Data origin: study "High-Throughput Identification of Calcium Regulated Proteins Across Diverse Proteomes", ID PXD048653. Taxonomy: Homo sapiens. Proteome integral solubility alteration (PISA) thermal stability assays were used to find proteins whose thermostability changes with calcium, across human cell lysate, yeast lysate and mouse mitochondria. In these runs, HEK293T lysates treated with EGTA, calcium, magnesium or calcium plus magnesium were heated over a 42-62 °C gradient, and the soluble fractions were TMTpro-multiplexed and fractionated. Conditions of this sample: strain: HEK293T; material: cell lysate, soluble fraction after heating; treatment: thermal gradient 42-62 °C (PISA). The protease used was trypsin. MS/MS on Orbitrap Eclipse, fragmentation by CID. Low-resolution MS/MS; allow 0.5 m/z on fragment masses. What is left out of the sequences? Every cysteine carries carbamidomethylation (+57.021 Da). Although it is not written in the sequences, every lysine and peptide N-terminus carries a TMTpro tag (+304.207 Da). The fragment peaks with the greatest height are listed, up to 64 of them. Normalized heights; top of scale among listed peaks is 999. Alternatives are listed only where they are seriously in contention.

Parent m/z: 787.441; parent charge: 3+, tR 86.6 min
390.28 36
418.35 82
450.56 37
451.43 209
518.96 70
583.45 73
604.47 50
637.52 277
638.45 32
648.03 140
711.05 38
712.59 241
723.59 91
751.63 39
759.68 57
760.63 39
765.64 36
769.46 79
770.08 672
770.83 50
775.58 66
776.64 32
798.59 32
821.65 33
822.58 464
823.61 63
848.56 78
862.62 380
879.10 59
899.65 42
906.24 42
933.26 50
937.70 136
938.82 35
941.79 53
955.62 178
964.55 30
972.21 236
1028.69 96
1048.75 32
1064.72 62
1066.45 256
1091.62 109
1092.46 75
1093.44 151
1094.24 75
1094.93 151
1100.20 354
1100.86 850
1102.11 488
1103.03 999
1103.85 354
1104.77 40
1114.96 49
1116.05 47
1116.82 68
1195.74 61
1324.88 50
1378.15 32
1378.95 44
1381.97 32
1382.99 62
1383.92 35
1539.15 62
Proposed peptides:
1) LWKEEEDGQWK, 99%
PTMs: only the fixed ones
Chemical formula: C90[13C]21H169N19[15N]6O30
Monoisotopic mass: 2359.2994 Da
Intensity explained: 42%
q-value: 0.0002
Protein: Protein SEC13 homolog (SEC13, P55735)
Residues: 193-203
Residues the ladder does not order: none
Identified fragments: {"b7(2+)": 770.08, "y4": 822.58, "b9(2+)": 862.62, "y2": 637.52, "y6": 1066.45, "b6(2+)": 712.59, "y10(2+)": 972.21, "y1": 451.43, "b10(2+)": 955.62, "b5(2+)": 648.03, "y5": 937.70, "b1": 418.35, "b4(2+)": 583.45, "b3(2+)": 518.96, "y4 13C": 823.61, "y7": 1195.74, "y9(2+)": 879.10, "b2": 604.47, "y3": 765.64, "y5 13C": 938.82, "b8(2+)": 798.59, "y2 13C": 638.45}